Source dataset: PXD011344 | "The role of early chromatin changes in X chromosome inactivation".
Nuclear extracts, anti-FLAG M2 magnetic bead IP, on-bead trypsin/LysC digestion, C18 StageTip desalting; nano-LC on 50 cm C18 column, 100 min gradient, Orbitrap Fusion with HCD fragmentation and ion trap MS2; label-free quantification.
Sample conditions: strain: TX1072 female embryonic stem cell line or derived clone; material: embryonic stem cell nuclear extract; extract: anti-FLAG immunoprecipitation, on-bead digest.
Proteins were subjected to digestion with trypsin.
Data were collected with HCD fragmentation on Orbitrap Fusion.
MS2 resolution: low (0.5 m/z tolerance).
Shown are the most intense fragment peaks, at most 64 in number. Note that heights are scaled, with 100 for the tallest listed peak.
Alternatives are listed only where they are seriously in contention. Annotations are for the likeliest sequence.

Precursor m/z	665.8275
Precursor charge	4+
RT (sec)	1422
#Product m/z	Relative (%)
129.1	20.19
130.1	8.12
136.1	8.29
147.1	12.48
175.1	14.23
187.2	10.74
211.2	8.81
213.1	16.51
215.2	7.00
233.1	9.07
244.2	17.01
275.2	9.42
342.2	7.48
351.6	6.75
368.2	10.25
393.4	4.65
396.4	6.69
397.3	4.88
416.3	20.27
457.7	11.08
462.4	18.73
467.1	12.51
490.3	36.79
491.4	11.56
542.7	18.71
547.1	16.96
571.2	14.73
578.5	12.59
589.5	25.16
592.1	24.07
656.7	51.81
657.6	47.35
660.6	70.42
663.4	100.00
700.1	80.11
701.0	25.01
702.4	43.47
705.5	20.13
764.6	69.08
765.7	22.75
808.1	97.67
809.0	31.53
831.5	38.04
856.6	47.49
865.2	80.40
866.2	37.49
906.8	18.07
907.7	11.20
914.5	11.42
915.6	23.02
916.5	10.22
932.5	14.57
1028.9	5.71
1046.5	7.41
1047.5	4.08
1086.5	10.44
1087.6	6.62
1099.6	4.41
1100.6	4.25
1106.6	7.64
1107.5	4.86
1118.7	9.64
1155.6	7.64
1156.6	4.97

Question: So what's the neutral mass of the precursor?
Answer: 2659.281 Da, found by subtracting 1.00728 from the m/z and multiplying the difference by 4.

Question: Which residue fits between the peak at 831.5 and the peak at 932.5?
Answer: Gap: 101.0 | Match: threonine (T) | Residue mass: 101.0

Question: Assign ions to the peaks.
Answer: 175.1 = y1 +R, 416.3 = y3 +LQ, 705.5 = y6 +SCV, 1155.6 = y10, 578.5 = y10^2+, 656.7 = y11^2+ +R, 700.1 = y12^2+ +S, 764.6 = y13^2+ +E, 808.1 = y14^2+ +S, 865.2 = y15^2+ +N, 915.6 = y16^2+ +T, 490.3 = b4, 702.4 = b6 +PD, 351.6 = b6^2+, 831.5 = b7 +E, 932.5 = b8 +T, 1046.5 = b9 +N, 467.1 = y12^3+ or b8^2+, 914.5 = b16^2+ or b8-18, 136.1 = immonium Y, 491.4 = b4 isotope, 1047.5 = b9 isotope, 1156.6 = y10 isotope

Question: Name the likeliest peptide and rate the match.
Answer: LRGYPDETNSESRPPQQSCVLQR, almost certain, 99%